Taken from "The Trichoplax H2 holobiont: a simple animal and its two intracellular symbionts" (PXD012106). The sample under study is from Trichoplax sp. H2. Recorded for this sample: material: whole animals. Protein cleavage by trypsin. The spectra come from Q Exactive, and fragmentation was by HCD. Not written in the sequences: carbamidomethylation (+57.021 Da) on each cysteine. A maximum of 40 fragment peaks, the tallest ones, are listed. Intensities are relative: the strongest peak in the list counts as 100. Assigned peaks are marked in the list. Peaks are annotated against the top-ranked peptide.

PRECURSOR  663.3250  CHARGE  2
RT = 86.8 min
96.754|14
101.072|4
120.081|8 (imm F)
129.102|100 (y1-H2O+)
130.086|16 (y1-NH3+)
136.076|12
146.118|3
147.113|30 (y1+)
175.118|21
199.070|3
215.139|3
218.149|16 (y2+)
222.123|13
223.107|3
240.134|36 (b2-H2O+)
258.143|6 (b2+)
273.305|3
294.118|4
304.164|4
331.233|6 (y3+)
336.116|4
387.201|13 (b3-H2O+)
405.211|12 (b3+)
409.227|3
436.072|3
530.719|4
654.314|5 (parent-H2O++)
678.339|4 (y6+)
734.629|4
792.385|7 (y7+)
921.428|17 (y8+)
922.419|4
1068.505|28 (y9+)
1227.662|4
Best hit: EKFENMSEIAK, near certain, 99%
Modifications: none | Theoretical neutral mass: 1324.6333 Da | Mass error: +1.6 ppm | Share of listed intensity explained: 72% | Backbone bonds with an ion: 7 of 10 | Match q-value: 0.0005 | Source protein: PX domain-containing protein (TRIADDRAFT_57104, B3S0M6) | Measured neutral mass: 1324.635 Da